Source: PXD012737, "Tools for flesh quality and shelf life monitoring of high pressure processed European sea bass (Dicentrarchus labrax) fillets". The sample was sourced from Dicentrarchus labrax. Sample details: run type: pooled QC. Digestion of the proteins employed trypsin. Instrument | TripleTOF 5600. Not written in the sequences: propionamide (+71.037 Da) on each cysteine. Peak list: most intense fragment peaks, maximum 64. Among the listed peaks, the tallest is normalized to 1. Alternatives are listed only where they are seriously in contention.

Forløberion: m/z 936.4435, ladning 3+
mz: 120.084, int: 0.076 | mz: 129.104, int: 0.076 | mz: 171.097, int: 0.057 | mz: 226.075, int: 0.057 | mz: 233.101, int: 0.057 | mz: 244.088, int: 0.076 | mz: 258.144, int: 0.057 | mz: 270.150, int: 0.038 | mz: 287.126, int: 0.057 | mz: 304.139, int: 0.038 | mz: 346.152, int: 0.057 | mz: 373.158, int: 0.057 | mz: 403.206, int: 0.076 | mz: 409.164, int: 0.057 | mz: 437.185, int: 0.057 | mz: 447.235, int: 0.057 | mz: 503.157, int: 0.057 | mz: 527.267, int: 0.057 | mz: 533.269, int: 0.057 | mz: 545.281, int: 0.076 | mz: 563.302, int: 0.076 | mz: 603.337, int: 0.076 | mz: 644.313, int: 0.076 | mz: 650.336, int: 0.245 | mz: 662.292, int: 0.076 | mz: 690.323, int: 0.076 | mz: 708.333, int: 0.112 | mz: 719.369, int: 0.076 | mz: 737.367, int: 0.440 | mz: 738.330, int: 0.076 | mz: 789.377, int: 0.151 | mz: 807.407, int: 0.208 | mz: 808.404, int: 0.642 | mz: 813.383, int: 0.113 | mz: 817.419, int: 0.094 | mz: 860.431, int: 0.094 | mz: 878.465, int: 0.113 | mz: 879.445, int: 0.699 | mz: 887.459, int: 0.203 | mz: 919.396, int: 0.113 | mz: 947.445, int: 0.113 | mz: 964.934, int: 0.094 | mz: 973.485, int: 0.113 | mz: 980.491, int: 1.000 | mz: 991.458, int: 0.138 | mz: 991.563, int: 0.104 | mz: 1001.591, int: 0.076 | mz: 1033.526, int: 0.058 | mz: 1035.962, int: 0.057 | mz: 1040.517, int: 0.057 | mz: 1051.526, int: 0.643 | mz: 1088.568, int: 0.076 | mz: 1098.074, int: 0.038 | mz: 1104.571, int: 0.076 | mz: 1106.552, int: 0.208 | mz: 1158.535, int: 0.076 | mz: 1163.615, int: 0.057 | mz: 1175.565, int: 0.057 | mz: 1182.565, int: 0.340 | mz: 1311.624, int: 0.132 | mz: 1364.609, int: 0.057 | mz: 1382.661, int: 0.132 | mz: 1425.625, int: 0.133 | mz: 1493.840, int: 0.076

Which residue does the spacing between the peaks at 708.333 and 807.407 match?
Subtraction gives 99.074, which matches the residue mass of valine (V) (99.068).

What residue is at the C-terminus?
Lysine, written K.

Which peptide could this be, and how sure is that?
1. EKLCYVALDFENEMATAASSSSLEK	secure

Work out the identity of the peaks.
* 129.104 = y(1)-18
* 258.144 = b(2)
* 437.185 = internal-CYV
* 527.267 = b(4)-18
* 545.281 = b(4)
* 563.302 = y(5)
* 650.336 = y(6)
* 690.323 = b(5)-18
* 708.333 = b(5)
* 737.367 = y(7)
* 807.407 = b(6)
* 808.404 = y(8)
* 813.383 = b(13)^2
* 860.431 = b(7)-18
* 879.445 = y(9)
* 964.934 = b(16)^2
* 980.491 = y(10)
* 991.458 = b(17)-18^2
* 1033.526 = y(11)-18
* 1035.962 = b(18)^2
* 1051.526 = y(11)
* 1106.552 = b(9)
* 1182.565 = y(12)
* 1311.624 = y(13)
* 1382.661 = b(11)